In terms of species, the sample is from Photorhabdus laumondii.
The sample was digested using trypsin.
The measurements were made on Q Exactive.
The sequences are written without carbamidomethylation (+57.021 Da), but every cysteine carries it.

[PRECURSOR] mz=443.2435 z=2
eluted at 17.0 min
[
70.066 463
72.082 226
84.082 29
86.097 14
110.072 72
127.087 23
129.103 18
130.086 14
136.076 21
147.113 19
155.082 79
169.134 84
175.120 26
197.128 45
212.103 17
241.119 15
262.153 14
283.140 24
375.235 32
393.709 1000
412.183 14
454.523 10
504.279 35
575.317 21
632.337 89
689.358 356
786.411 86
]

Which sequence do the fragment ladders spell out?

The precursor at m/z 443.2435, charge 2+, has a neutral mass of 884.472 Da.

Beginning at water plus a proton (19.018), read the y ions from the C-terminus:
y1 175.120: +156.102 = R
y2 262.153: +87.033 = S
y3 375.235: +113.082 = L/I
y4 504.279: +129.044 = E
y5 575.317: +71.038 = A
y6 632.337: +57.020 = G
y7 689.358: +57.021 = G
y8 786.411: +97.053 = P
Beyond the last y ion, up to the whole peptide (MH+): 99.07 = V

So the match is VPGGAELSR, and its mass works out to 884.472 Da. Note that the steps do not separate L from I.

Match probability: 99%
Interpreted peaks:
- y1, 175.120
- y2, 262.153
- y3, 375.235
- y4, 504.279
- y5, 575.317
- y6, 632.337
- y7, 689.358
- y8, 786.411
- y8^2+, 393.709
- b2, 197.128
- a2, 169.134
- int(PG-CO), 127.087
- int(PG), 155.082
- int(PGG), 212.103
- int(PGGA), 283.140
- int(PGGAE), 412.183
- imm P, 70.066
- imm V, 72.082
- imm L/I, 86.097